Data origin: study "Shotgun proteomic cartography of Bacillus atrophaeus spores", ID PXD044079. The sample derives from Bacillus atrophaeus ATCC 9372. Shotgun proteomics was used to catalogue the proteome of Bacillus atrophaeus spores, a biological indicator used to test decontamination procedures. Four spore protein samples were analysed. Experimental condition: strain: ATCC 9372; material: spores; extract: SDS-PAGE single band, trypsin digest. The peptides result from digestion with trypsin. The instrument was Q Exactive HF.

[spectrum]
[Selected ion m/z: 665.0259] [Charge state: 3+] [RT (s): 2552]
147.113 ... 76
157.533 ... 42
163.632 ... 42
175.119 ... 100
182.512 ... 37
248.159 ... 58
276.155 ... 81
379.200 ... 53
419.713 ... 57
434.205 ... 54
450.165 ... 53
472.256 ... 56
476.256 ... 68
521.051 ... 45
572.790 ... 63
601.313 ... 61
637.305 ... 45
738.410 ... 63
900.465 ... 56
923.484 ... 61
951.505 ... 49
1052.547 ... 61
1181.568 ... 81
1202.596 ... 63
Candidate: TGGKQIKVEEGQSVYIEK (90%)
PTMs: none; Elemental formula: C87H145N23O30; Cleavages seen: 6 of 17; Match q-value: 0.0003; Organism: Bacillus atrophaeus; Observed mass: 1992.056 Da; Residues whose order the peaks leave open: T1-Q5, I6-V8, G11-Q12, S13-I16
Ions assigned:
147.113  y(1)+
276.155  y(2)+
472.256  b(5)+
738.410  y(6)+
923.484  y(8)+
1181.568  y(10)+